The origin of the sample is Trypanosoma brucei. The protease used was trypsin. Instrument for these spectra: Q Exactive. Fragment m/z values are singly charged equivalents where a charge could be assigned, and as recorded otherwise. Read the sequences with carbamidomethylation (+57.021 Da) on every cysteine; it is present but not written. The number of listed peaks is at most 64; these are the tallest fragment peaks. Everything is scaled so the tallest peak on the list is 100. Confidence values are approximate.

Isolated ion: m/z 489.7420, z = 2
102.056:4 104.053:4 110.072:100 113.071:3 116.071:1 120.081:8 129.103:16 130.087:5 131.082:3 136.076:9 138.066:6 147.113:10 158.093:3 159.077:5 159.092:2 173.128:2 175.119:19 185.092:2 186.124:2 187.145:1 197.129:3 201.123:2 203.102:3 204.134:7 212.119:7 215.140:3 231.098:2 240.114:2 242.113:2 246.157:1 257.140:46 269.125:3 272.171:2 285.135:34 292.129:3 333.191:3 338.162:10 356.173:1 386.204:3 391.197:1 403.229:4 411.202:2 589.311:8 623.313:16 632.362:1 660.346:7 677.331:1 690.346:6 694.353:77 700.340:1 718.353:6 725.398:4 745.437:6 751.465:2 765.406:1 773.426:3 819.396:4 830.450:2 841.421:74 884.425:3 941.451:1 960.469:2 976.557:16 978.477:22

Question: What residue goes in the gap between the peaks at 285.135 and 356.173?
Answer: The observed gap, 71.038, agrees with the residue mass of alanine (A), 71.037.

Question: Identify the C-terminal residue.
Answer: Arginine, R.

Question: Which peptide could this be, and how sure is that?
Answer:
1. HFAGYVER: near certain, 99%

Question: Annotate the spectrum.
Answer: 102.056 immonium E; 110.072 immonium H; 120.081 immonium F; 136.076 immonium Y; 158.093 y1-NH3; 175.119 y1; 257.140 a2; 285.135 b2; 292.129 int(AGY); 356.173 b3; 386.204 y3-NH3; 391.197 int(AGYV); 403.229 y3; 623.313 y5; 677.331 y6-NH3; 694.353 y6; 841.421 y7; 978.477 parent

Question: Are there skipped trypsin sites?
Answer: There are none.

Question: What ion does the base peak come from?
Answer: What appears at m/z 110.072 is immonium H, namely the immonium ion of histidine.

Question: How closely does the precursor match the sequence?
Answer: m/z (calc) = 489.7432; error = -2.5 ppm.